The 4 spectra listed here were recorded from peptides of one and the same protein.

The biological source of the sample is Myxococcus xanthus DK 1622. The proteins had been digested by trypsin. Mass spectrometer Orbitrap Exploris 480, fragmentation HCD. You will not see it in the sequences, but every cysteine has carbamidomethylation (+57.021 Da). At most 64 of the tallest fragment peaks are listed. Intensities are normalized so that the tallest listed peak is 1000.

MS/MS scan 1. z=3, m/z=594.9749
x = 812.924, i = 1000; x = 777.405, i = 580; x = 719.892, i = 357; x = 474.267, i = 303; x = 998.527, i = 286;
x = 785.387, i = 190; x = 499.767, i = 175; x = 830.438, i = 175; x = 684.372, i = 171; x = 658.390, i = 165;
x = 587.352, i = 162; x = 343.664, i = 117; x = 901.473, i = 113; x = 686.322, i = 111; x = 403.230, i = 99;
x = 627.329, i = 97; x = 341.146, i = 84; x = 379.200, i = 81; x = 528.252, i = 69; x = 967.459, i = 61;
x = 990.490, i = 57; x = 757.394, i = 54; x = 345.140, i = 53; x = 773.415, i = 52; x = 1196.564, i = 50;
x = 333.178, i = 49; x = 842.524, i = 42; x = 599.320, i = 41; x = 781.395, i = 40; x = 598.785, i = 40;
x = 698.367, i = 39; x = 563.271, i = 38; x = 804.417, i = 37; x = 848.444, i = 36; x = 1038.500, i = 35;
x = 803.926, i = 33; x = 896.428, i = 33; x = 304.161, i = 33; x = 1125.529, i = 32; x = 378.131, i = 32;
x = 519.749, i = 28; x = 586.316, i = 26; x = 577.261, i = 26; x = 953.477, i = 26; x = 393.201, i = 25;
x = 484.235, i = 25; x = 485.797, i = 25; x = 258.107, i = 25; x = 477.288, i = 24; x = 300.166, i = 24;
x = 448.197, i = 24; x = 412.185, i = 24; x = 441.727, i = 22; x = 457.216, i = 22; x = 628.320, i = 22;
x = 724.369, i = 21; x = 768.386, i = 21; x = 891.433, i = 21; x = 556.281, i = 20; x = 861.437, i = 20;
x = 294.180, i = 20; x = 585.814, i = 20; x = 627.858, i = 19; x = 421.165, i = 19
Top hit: SAADANRVPAGDALAVER (prob. 0.99)
Peaks accounted for:
x = 812.924, i = 1000, label = y16++; x = 777.405, i = 580, label = y15++; x = 719.892, i = 357, label = y14++; x = 474.267, i = 303, label = y4; x = 998.527, i = 286, label = y10;
x = 785.387, i = 190, label = b8; x = 499.767, i = 175, label = y10++; x = 830.438, i = 175, label = y8; x = 684.372, i = 171, label = y13++; x = 658.390, i = 165, label = y6;
x = 587.352, i = 162, label = y5; x = 343.664, i = 117, label = b7++; x = 901.473, i = 113, label = y9; x = 686.322, i = 111, label = b7; x = 403.230, i = 99, label = y3;
x = 627.329, i = 97, label = unknown; x = 341.146, i = 84, label = internal-PAGD; x = 379.200, i = 81, label = unknown; x = 528.252, i = 69, label = unknown; x = 967.459, i = 61, label = unknown;
x = 990.490, i = 57, label = unknown; x = 757.394, i = 54, label = a8; x = 345.140, i = 53, label = b4; x = 773.415, i = 52, label = y7; x = 1196.564, i = 50, label = b13;
x = 333.178, i = 49, label = unknown; x = 842.524, i = 42, label = unknown; x = 599.320, i = 41, label = unknown; x = 781.395, i = 40, label = unknown; x = 598.785, i = 40, label = b13++;
x = 698.367, i = 39, label = unknown; x = 563.271, i = 38, label = b12++; x = 804.417, i = 37, label = y16-NH3++; x = 848.444, i = 36, label = y17++; x = 1038.500, i = 35, label = unknown;
x = 803.926, i = 33, label = y16-H2O++; x = 896.428, i = 33, label = unknown; x = 304.161, i = 33, label = y2; x = 1125.529, i = 32, label = b12; x = 378.131, i = 32, label = unknown;
x = 519.749, i = 28, label = unknown; x = 586.316, i = 26, label = unknown; x = 577.261, i = 26, label = unknown; x = 953.477, i = 26, label = b10; x = 393.201, i = 25, label = b8++;
x = 484.235, i = 25, label = unknown; x = 485.797, i = 25, label = unknown; x = 258.107, i = 25, label = internal-AAD; x = 477.288, i = 24, label = unknown; x = 300.166, i = 24, label = unknown;
x = 448.197, i = 24, label = unknown; x = 412.185, i = 24, label = internal-PAGDA; x = 441.727, i = 22, label = b9++; x = 457.216, i = 22, label = internal-DANR; x = 628.320, i = 22, label = unknown;
x = 724.369, i = 21, label = unknown; x = 768.386, i = 21, label = unknown; x = 891.433, i = 21, label = unknown; x = 556.281, i = 20, label = unknown; x = 861.437, i = 20, label = unknown;
x = 294.180, i = 20, label = y5++; x = 585.814, i = 20, label = unknown; x = 627.858, i = 19, label = unknown; x = 421.165, i = 19, label = unknown

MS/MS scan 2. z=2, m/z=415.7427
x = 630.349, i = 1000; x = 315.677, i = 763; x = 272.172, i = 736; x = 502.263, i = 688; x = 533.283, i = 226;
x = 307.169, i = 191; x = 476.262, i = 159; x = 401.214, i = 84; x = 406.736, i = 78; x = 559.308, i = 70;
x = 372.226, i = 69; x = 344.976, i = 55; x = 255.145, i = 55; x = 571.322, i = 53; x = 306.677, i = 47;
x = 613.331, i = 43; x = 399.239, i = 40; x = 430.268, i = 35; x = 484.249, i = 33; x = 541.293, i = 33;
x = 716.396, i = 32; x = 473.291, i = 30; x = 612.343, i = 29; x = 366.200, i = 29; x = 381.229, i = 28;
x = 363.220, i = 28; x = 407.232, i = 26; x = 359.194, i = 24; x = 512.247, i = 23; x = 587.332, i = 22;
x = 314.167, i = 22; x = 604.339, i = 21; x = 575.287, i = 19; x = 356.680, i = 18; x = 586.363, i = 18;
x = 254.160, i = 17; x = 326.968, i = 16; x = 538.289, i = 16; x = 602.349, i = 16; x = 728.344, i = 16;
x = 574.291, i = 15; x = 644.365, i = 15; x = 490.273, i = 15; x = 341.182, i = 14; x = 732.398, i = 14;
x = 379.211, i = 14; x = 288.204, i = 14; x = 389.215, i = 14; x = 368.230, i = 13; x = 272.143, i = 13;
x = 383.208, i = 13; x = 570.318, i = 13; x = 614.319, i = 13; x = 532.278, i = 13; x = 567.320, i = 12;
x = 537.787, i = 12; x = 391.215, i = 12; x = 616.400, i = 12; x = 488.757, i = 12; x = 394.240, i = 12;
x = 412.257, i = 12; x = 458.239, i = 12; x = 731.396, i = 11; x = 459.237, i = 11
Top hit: SLKTEPR (prob. 0.90)
Peaks accounted for:
x = 630.349, i = 1000, label = y5; x = 315.677, i = 763, label = y5++; x = 272.172, i = 736, label = y2; x = 502.263, i = 688, label = y4; x = 533.283, i = 226, label = unknown;
x = 307.169, i = 191, label = y5-NH3++; x = 476.262, i = 159, label = unknown; x = 401.214, i = 84, label = y3; x = 406.736, i = 78, label = p-H2O++; x = 559.308, i = 70, label = b5;
x = 372.226, i = 69, label = y6++; x = 344.976, i = 55, label = unknown; x = 255.145, i = 55, label = y2-NH3; x = 571.322, i = 53, label = unknown; x = 306.677, i = 47, label = y5-H2O++;
x = 613.331, i = 43, label = y5-NH3; x = 399.239, i = 40, label = unknown; x = 430.268, i = 35, label = b4; x = 484.249, i = 33, label = y4-H2O; x = 541.293, i = 33, label = b5-H2O;
x = 716.396, i = 32, label = unknown; x = 473.291, i = 30, label = unknown; x = 612.343, i = 29, label = y5-H2O; x = 366.200, i = 29, label = unknown; x = 381.229, i = 28, label = unknown;
x = 363.220, i = 28, label = y6-H2O++; x = 407.232, i = 26, label = p-NH3++; x = 359.194, i = 24, label = internal-KTE; x = 512.247, i = 23, label = unknown; x = 587.332, i = 22, label = unknown;
x = 314.167, i = 22, label = unknown; x = 604.339, i = 21, label = unknown; x = 575.287, i = 19, label = unknown; x = 356.680, i = 18, label = unknown; x = 586.363, i = 18, label = unknown;
x = 254.160, i = 17, label = y2-H2O; x = 326.968, i = 16, label = unknown; x = 538.289, i = 16, label = unknown; x = 602.349, i = 16, label = unknown; x = 728.344, i = 16, label = unknown;
x = 574.291, i = 15, label = unknown; x = 644.365, i = 15, label = unknown; x = 490.273, i = 15, label = unknown; x = 341.182, i = 14, label = internal-KTE-H2O; x = 732.398, i = 14, label = unknown;
x = 379.211, i = 14, label = unknown; x = 288.204, i = 14, label = unknown; x = 389.215, i = 14, label = unknown; x = 368.230, i = 13, label = unknown; x = 272.143, i = 13, label = unknown;
x = 383.208, i = 13, label = y3-H2O; x = 570.318, i = 13, label = unknown; x = 614.319, i = 13, label = unknown; x = 532.278, i = 13, label = unknown; x = 567.320, i = 12, label = unknown;
x = 537.787, i = 12, label = unknown; x = 391.215, i = 12, label = unknown; x = 616.400, i = 12, label = unknown; x = 488.757, i = 12, label = unknown; x = 394.240, i = 12, label = unknown;
x = 412.257, i = 12, label = b4-H2O; x = 458.239, i = 12, label = unknown; x = 731.396, i = 11, label = unknown; x = 459.237, i = 11, label = unknown

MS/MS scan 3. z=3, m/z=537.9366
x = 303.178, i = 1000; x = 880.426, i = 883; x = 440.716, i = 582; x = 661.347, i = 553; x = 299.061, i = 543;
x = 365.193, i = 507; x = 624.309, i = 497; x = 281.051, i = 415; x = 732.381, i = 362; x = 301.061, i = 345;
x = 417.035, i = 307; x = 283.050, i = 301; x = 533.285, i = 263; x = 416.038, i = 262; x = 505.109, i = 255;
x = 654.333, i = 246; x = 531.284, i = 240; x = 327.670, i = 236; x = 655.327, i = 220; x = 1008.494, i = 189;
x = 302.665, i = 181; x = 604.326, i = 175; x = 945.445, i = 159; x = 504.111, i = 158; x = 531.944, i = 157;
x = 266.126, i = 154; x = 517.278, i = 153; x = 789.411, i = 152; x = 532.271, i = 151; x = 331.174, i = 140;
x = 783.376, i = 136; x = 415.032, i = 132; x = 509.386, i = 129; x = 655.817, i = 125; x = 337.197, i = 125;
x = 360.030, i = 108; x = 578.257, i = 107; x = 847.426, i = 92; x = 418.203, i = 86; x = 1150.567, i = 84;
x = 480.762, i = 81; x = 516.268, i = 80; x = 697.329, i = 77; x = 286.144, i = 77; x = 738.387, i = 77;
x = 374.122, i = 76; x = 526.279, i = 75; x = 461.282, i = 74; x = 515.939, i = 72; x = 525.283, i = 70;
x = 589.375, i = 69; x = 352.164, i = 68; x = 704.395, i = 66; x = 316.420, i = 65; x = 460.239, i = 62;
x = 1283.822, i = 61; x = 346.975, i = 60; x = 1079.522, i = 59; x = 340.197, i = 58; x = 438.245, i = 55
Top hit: HAGVPAAGAPEHVDQR (prob. 0.99)
Peaks accounted for:
x = 303.178, i = 1000, label = y2; x = 880.426, i = 883, label = y7; x = 440.716, i = 582, label = y7++; x = 661.347, i = 553, label = b8; x = 299.061, i = 543, label = unknown;
x = 365.193, i = 507, label = b4; x = 624.309, i = 497, label = y12++; x = 281.051, i = 415, label = unknown; x = 732.381, i = 362, label = b9; x = 301.061, i = 345, label = unknown;
x = 417.035, i = 307, label = unknown; x = 283.050, i = 301, label = unknown; x = 533.285, i = 263, label = b6; x = 416.038, i = 262, label = unknown; x = 505.109, i = 255, label = unknown;
x = 654.333, i = 246, label = y5; x = 531.284, i = 240, label = unknown; x = 327.670, i = 236, label = y5++; x = 655.327, i = 220, label = b14++; x = 1008.494, i = 189, label = y9;
x = 302.665, i = 181, label = b7++; x = 604.326, i = 175, label = b7; x = 945.445, i = 159, label = unknown; x = 504.111, i = 158, label = unknown; x = 531.944, i = 157, label = p-H2O+++;
x = 266.126, i = 154, label = b3; x = 517.278, i = 153, label = y4; x = 789.411, i = 152, label = unknown; x = 532.271, i = 151, label = p-NH3+++; x = 331.174, i = 140, label = b8++;
x = 783.376, i = 136, label = y6; x = 415.032, i = 132, label = unknown; x = 509.386, i = 129, label = unknown; x = 655.817, i = 125, label = unknown; x = 337.197, i = 125, label = a4;
x = 360.030, i = 108, label = unknown; x = 578.257, i = 107, label = internal-PEHVD; x = 847.426, i = 92, label = unknown; x = 418.203, i = 86, label = y3; x = 1150.567, i = 84, label = y11;
x = 480.762, i = 81, label = unknown; x = 516.268, i = 80, label = unknown; x = 697.329, i = 77, label = unknown; x = 286.144, i = 77, label = unknown; x = 738.387, i = 77, label = unknown;
x = 374.122, i = 76, label = unknown; x = 526.279, i = 75, label = unknown; x = 461.282, i = 74, label = unknown; x = 515.939, i = 72, label = unknown; x = 525.283, i = 70, label = unknown;
x = 589.375, i = 69, label = unknown; x = 352.164, i = 68, label = internal-HVD; x = 704.395, i = 66, label = unknown; x = 316.420, i = 65, label = unknown; x = 460.239, i = 62, label = unknown;
x = 1283.822, i = 61, label = unknown; x = 346.975, i = 60, label = unknown; x = 1079.522, i = 59, label = y10; x = 340.197, i = 58, label = unknown; x = 438.245, i = 55, label = unknown

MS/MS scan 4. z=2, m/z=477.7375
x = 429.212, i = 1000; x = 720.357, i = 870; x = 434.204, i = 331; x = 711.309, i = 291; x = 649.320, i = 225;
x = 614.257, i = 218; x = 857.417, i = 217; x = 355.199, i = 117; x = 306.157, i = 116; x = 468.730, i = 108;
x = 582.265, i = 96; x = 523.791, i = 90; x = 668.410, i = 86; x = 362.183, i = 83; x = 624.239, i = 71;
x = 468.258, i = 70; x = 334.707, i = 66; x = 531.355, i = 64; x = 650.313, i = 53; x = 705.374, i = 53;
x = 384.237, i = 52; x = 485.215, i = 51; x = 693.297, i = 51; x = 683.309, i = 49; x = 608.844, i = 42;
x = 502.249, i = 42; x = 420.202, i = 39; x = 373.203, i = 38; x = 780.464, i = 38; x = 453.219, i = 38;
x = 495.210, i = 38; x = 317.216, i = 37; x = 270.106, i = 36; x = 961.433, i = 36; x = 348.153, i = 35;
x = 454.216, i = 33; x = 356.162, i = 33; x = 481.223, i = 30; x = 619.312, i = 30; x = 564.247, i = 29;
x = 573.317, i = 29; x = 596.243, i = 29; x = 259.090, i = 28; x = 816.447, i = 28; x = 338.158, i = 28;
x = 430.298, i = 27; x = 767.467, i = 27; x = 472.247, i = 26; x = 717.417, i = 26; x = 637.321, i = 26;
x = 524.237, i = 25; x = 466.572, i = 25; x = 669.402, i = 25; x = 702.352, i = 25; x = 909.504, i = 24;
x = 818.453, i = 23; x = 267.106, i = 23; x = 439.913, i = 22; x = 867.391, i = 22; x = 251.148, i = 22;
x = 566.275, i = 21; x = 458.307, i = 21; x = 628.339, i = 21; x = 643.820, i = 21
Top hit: PHAFEEPK (prob. 0.99)
Peaks accounted for:
x = 429.212, i = 1000, label = y7++; x = 720.357, i = 870, label = y6; x = 434.204, i = 331, label = unknown; x = 711.309, i = 291, label = b6; x = 649.320, i = 225, label = y5;
x = 614.257, i = 218, label = unknown; x = 857.417, i = 217, label = y7; x = 355.199, i = 117, label = y3-H2O; x = 306.157, i = 116, label = b3; x = 468.730, i = 108, label = p-H2O++;
x = 582.265, i = 96, label = b5; x = 523.791, i = 90, label = unknown; x = 668.410, i = 86, label = unknown; x = 362.183, i = 83, label = unknown; x = 624.239, i = 71, label = unknown;
x = 468.258, i = 70, label = unknown; x = 334.707, i = 66, label = unknown; x = 531.355, i = 64, label = unknown; x = 650.313, i = 53, label = unknown; x = 705.374, i = 53, label = unknown;
x = 384.237, i = 52, label = unknown; x = 485.215, i = 51, label = internal-HAFE; x = 693.297, i = 51, label = b6-H2O; x = 683.309, i = 49, label = unknown; x = 608.844, i = 42, label = unknown;
x = 502.249, i = 42, label = y4; x = 420.202, i = 39, label = y7-H2O++; x = 373.203, i = 38, label = y3; x = 780.464, i = 38, label = unknown; x = 453.219, i = 38, label = b4;
x = 495.210, i = 38, label = unknown; x = 317.216, i = 37, label = unknown; x = 270.106, i = 36, label = unknown; x = 961.433, i = 36, label = unknown; x = 348.153, i = 35, label = internal-AFE;
x = 454.216, i = 33, label = unknown; x = 356.162, i = 33, label = b6++; x = 481.223, i = 30, label = unknown; x = 619.312, i = 30, label = unknown; x = 564.247, i = 29, label = b5-H2O;
x = 573.317, i = 29, label = unknown; x = 596.243, i = 29, label = unknown; x = 259.090, i = 28, label = internal-EE; x = 816.447, i = 28, label = unknown; x = 338.158, i = 28, label = unknown;
x = 430.298, i = 27, label = unknown; x = 767.467, i = 27, label = unknown; x = 472.247, i = 26, label = unknown; x = 717.417, i = 26, label = unknown; x = 637.321, i = 26, label = unknown;
x = 524.237, i = 25, label = unknown; x = 466.572, i = 25, label = unknown; x = 669.402, i = 25, label = unknown; x = 702.352, i = 25, label = y6-H2O; x = 909.504, i = 24, label = unknown;
x = 818.453, i = 23, label = unknown; x = 267.106, i = 23, label = unknown; x = 439.913, i = 22, label = unknown; x = 867.391, i = 22, label = unknown; x = 251.148, i = 22, label = unknown;
x = 566.275, i = 21, label = unknown; x = 458.307, i = 21, label = unknown; x = 628.339, i = 21, label = unknown; x = 643.820, i = 21, label = unknown

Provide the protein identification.
Methylenetetrahydrofolate--tRNA-(uracil-5-)-methyltransferase TrmFO (trmFO, Q9S449).

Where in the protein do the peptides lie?
SAADANRVPAGDALAVER (84-101), PHAFEEPK (217-224), SLKTEPR (331-337), HAGVPAAGAPEHVDQR (440-455).

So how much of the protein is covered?
Residues covered: 49; residues in the protein: 457; coverage: 11%.